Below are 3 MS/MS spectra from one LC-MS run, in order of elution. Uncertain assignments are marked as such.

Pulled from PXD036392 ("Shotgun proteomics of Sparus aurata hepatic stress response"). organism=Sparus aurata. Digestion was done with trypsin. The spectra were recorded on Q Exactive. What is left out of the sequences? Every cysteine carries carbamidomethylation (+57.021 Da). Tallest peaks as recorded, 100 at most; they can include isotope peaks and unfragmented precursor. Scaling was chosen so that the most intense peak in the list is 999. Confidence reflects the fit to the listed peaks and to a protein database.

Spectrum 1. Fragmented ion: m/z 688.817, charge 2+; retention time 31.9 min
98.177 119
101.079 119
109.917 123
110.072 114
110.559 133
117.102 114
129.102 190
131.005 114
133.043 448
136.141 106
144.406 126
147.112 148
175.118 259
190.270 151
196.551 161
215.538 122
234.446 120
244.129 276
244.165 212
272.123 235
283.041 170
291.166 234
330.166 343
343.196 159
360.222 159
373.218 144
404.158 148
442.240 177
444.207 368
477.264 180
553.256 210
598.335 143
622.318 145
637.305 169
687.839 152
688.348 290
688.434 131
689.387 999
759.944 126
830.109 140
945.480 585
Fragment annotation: -
Ranking: not identified

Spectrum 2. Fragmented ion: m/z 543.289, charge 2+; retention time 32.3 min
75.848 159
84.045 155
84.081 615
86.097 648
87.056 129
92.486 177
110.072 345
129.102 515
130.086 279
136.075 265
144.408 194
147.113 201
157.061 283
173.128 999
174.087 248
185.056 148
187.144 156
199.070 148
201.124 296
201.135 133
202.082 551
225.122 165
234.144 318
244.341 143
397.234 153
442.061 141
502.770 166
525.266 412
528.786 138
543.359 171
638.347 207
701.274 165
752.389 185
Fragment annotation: -
Ranking: unknown

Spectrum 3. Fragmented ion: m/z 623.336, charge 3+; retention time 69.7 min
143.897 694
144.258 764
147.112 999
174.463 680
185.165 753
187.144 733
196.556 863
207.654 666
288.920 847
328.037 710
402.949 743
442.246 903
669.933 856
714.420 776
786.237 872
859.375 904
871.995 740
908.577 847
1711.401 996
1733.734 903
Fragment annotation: -
Ranking: none found